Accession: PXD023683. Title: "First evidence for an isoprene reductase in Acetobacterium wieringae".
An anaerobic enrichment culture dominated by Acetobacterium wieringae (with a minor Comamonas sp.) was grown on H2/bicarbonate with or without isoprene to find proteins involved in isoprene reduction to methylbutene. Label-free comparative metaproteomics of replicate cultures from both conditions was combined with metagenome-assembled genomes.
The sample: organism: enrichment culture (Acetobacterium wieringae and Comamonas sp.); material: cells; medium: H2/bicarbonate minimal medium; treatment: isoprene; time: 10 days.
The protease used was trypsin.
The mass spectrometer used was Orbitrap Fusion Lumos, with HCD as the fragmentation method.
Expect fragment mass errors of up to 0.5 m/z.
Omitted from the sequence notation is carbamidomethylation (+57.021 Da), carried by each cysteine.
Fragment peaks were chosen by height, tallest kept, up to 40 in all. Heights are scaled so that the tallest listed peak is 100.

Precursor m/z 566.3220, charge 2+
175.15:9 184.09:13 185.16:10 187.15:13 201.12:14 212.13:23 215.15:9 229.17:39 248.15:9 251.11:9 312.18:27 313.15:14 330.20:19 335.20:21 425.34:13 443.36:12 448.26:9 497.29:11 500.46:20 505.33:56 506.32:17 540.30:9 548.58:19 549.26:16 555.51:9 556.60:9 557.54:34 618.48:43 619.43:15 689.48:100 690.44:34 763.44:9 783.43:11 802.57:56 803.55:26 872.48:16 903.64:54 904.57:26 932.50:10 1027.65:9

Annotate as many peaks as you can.
248.15 y2+ +TK | 335.20 y3+ +S | 448.26 y4+ +L | 505.33 y5+ +G | 618.48 y6+ +I | 689.48 y7+ +A | 802.57 y8+ +L | 903.64 y9+ +T | 229.17 b2+ +NN | 330.20 b3+ +T | 443.36 b4+ +L | 500.46 y10-H2O++ | 212.13 b2-NH3+ | 312.18 b3-H2O+ | 425.34 b4-H2O+ | 497.29 b5-NH3+ | 201.12 a2+ | 557.54 precursor-H2O++ | 506.32 y5+ iso1 | 619.43 y6+ iso1 | 690.44 y7+ iso1 | 803.55 y8+ iso1 | 904.57 y9+ iso1

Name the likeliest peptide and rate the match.
NNTLAIGLSTK, probability 99%

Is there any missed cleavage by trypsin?
Zero missed sites.

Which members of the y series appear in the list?
y2, y3, y4, y5, y6, y7, y8 and y9.

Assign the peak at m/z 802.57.
Ion y8+ is the peak at m/z 802.57: the last 8 residues (LAIGLSTK), charge 1+.

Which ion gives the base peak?
Ion y7+ is the peak at m/z 689.48: the last 7 residues (AIGLSTK), charge 1+.